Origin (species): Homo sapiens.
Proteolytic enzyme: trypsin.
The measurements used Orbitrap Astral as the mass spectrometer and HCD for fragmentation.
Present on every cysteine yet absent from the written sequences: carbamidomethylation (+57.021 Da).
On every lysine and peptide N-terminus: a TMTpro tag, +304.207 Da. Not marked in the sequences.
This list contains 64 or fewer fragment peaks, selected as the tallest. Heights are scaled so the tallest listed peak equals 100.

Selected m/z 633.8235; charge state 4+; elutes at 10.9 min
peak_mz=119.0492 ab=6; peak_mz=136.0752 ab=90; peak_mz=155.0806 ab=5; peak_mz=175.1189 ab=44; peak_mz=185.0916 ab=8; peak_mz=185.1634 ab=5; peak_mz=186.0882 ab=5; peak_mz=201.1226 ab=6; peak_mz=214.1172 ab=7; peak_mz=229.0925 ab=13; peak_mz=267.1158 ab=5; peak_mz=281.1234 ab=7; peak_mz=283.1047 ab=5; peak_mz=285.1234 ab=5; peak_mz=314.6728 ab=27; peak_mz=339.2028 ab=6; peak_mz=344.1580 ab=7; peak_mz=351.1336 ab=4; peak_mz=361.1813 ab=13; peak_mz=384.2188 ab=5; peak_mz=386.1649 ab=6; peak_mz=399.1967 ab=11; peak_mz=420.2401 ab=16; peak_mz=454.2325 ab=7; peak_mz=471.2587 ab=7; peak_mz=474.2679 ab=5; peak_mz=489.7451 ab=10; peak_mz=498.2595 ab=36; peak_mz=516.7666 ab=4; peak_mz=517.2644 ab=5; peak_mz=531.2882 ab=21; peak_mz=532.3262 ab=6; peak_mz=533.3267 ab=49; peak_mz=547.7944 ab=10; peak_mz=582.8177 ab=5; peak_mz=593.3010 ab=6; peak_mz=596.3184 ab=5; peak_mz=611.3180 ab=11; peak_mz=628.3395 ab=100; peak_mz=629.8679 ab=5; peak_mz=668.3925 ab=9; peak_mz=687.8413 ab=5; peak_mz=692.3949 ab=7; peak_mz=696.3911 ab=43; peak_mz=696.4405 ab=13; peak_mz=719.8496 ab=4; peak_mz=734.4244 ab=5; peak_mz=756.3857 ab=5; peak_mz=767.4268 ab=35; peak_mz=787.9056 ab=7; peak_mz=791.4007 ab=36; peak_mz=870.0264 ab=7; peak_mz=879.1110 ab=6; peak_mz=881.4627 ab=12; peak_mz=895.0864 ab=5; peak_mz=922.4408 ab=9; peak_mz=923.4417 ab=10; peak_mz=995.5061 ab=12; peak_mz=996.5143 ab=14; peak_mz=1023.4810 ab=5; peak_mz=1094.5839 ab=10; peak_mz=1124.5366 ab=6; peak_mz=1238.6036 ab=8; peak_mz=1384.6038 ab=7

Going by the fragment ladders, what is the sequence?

The precursor has m/z 633.8235 and charge 4+, which gives a neutral mass of 2531.265 Da.

y series from the C-terminal end, starting value H2O + H+ (19.018):
y1 175.1189: +156.1011 = R
y 361.1813: +186.0624 = perhaps W, or A + D, or E + G (order unknown)
y 474.2679: +113.0866 = L/I
y 531.2882: +57.0203 = G
y 628.3395: +97.0513 = P
y 791.4007: +163.0612 = Y
y 922.4408: +131.0401 = M
y 1023.4810: +101.0402 = T
y 1124.5366: +101.0556 = T
Spacing between the final y ion and MH+: 1407.74 = a stretch that the mass alone does not identify

Reading the b ions from the N-terminus, with a proton (1.007) as the start:
b1 420.2401: +419.2328 = D with the terminal +304.21
b2 533.3267: +113.0866 = L/I
b3 696.3911: +163.0644 = Y
b4 767.4268: +71.0357 = A
b5 881.4627: +114.0359 = N
b6 995.5061: +114.0434 = N
b7 1094.5839: +99.0778 = V

b 1094.5839 plus y 1124.5366 differs from the neutral mass plus two protons by 314.16 = a stretch that the mass alone does not identify

Together the steps give DLYANNV[314.16]TTMYPGL[186.0624]R, with each open stretch written as its mass. Any L could be I.

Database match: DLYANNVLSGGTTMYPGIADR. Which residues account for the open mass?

314.16 = LSGG (calculated 314.159)
186.0624 = AD (calculated 186.064)
Calculated mass 2531.265 Da; observed 2531.265 Da.

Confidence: 99%
What each peak is:
  628.3395 y6
  136.0752 Y immonium
  533.3267 b2
  175.1189 y1
  696.3911 b3
  791.4007 y7
  767.4268 b4
  314.6728 y6 2+
  531.2882 y5
  420.2401 b1
  996.5143 b6 iso1
  229.0925 int(NN)
  361.1813 y3
  881.4627 b5
  995.5061 b6
  399.1967 int(ANNV)
  611.3180 y6-NH3
  923.4417 y8 iso1
  1094.5839 b7
  922.4408 y8
  668.3925 a3
  214.1172 int(NV)
  344.1580 y3-NH3
  1124.5366 y10
  339.2028 int(PGIA)
  201.1226 int(LS)
  186.0882 int(AN)
  155.0806 int(PG)
  1023.4810 y9
  474.2679 y4
  719.8496 y14 2+